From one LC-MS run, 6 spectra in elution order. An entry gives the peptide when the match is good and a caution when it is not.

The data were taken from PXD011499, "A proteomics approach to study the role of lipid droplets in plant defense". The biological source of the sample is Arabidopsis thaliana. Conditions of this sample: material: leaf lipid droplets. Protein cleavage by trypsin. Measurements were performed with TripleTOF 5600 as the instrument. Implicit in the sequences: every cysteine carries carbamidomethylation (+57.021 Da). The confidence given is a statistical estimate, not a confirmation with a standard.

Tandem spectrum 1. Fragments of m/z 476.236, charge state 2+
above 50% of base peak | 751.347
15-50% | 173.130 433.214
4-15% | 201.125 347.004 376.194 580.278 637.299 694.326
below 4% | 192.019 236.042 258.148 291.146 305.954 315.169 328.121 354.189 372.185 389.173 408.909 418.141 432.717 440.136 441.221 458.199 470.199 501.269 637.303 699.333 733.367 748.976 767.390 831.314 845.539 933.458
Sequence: no reliable match

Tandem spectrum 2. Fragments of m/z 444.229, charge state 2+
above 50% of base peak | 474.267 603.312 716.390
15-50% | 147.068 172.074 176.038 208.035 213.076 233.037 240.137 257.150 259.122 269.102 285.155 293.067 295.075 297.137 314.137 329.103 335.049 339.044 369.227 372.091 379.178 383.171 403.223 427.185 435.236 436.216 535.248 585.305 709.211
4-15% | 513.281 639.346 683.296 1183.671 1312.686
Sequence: GNLEALDR
Certainty: favoured, 75%
Interpreted peaks: {"474.267": "y(4)", "603.312": "y(5)", "716.390": "y(6)", "285.155": "b(3)", "403.223": "y(3)", "585.305": "y(5)-H2O", "172.074": "b(2)", "435.236": "precursor-H2O²⁺"}

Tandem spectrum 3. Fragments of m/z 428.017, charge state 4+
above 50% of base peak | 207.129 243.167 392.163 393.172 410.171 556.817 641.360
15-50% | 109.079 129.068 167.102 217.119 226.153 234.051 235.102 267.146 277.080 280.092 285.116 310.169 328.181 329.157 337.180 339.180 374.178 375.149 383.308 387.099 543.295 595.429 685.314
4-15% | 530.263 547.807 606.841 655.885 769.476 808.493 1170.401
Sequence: not identified

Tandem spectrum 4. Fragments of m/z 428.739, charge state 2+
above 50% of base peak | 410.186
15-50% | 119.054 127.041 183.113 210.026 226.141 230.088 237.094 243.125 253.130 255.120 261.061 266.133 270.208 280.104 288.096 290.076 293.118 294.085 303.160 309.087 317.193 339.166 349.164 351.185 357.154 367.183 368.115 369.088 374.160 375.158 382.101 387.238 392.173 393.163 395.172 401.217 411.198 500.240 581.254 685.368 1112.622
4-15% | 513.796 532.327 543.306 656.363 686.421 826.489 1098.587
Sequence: unidentified

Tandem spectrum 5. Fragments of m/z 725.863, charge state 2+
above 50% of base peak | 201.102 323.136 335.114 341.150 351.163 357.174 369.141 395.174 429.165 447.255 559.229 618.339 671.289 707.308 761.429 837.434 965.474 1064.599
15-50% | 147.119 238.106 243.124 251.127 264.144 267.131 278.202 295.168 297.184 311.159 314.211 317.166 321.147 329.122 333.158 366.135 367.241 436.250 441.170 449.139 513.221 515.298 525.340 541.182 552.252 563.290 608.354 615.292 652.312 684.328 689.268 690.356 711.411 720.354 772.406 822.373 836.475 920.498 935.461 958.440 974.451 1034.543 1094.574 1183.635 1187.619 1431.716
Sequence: no peptide assigned

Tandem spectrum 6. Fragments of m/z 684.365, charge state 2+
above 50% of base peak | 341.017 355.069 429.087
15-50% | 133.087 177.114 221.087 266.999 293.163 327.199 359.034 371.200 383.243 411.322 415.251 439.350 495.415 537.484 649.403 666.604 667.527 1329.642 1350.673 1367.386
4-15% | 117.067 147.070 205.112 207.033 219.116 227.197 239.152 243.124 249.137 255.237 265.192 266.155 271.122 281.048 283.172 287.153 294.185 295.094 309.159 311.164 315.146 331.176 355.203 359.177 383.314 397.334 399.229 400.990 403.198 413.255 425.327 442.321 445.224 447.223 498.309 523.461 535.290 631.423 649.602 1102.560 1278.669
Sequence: no confident match